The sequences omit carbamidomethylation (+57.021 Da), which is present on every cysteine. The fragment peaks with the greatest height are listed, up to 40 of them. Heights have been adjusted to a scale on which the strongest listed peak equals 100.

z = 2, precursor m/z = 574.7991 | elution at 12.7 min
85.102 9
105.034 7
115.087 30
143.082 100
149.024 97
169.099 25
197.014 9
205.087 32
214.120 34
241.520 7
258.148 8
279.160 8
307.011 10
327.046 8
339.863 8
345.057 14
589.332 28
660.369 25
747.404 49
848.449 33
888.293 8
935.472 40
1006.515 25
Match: AAASTSASQVQK
How sure: 99%
Also possible: none close
Mods: none | Error: +0.3 ppm | Bonds covered: 6 of 11
Peak assignments: 143.08 [b_2], 747.40 [y_7], 935.47 [y_9], 214.12 [b_3], 848.45 [y_8], 115.09 [a_2], 589.33 [y_5], 1006.52 [y_10], 660.37 [y_6], 258.15 [y_2-NH3]

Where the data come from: Enzyme: trypsin. Instrument: Q Exactive.